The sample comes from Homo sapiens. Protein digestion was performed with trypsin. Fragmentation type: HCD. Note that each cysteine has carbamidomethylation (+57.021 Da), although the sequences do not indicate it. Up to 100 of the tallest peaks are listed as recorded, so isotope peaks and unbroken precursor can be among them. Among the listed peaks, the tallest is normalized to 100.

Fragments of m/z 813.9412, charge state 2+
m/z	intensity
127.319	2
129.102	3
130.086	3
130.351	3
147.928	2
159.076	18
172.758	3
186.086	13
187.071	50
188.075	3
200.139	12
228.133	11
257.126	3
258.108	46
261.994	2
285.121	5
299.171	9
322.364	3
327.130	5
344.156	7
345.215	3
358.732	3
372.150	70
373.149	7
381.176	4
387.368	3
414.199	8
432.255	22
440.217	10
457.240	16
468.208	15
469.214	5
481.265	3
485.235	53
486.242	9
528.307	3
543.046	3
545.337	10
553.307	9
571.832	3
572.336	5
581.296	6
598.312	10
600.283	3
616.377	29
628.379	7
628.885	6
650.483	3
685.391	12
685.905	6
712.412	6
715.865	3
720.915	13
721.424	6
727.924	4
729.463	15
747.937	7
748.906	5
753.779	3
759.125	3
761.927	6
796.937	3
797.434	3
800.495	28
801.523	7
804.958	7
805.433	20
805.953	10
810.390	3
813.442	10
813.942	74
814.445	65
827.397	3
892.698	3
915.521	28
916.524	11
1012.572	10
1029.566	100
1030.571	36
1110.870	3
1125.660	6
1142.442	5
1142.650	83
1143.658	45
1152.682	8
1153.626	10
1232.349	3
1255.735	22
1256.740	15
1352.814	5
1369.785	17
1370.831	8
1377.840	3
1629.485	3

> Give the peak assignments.
432.26 is y3, 545.34 is y4, 616.38 is y5, 729.46 is y6, 800.50 is y7, 915.52 is y8, 1029.57 is y9, 1142.65 is y10, 571.83 is y10++, 1255.74 is y11, 628.38 is y11++, 1369.79 is y12, 685.39 is y12++, 720.92 is y13++, 187.07 is b2, 258.11 is b3, 372.15 is b4, 485.24 is b5, 598.31 is b6, 827.40 is b8, 129.10 is y1-H2O, 130.09 is y1-NH3, 528.31 is y4-NH3, 468.21 is b5-NH3, 581.30 is b6-NH3, 159.08 is a2, 344.16 is a4, 457.24 is a5, 805.43 is precursor-NH3++, 813.94 is precursor++, 186.09 is internal AN, 200.14 is internal NL-CO, 228.13 is internal NL, 257.13 is internal AAN, 299.17 is internal ANL, 414.20 is internal LNDA, 188.08 is b2 M+1, 469.21 is b5-NH3 M+1, 486.24 is b5 M+1, 628.89 is y11++ M+1, 814.45 is precursor++ M+1, 916.52 is y8 M+1, 1030.57 is y9 M+1, 1143.66 is y10 M+1, 1256.74 is y11 M+1

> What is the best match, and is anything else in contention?
DAANLLNDALAIREK, probability 99%